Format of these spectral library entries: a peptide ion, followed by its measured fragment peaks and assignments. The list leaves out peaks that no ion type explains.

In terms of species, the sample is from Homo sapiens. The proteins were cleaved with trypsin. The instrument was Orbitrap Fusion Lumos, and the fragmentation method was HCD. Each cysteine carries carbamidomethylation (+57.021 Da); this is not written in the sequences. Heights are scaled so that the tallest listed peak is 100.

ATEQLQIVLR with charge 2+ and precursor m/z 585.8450
1) 145.0970 -> I=19 a2
2) 155.0813 -> I=18 b2-H2O
3) 173.0919 -> I=20 b2
4) 175.1187 -> I=29 y1
5) 203.1025 -> I=5 internal TE-CO
6) 213.0868 -> I=5 internal TE-H2O
7) 214.1548 -> I=3 internal QL-CO
8) 230.1133 -> I=25 internal EQ-CO
9) 231.0974 -> I=7 internal TE
10) 240.0977 -> I=16 internal EQ-H2O
11) 242.1498 -> I=9 internal QL
12) 258.1083 -> I=17 internal EQ
13) 284.1240 -> I=22 b3-H2O
14) 288.2029 -> I=27 y2
15) 302.1346 -> I=4 b3
16) 359.1559 -> I=7 internal TEQ
17) 370.2080 -> I=3 internal QLQ
18) 387.2712 -> I=42 y3
19) 412.1824 -> I=6 b4-H2O
20) 430.1930 -> I=11 b4
21) 435.2823 -> I=3 y7^2
22) 491.2899 -> I=4 y8-NH3^2
23) 500.3553 -> I=49 y4
24) 515.2827 -> I=4 a5
25) 525.2664 -> I=5 b5-H2O
26) 543.2772 -> I=8 b5
27) 576.8401 -> I=7 parent-H2O^2
28) 611.3874 -> I=9 y5-NH3
29) 628.4137 -> I=100 y5
30) 671.3362 -> I=3 b6
31) 724.4708 -> I=3 y6-NH3
32) 741.4978 -> I=98 y6
33) 852.5287 -> I=17 y7-NH3
34) 869.5556 -> I=77 y7
35) 980.5879 -> I=9 y8-H2O
36) 981.5757 -> I=8 y8-NH3
37) 998.5981 -> I=64 y8
ID confidence: almost certain, 99%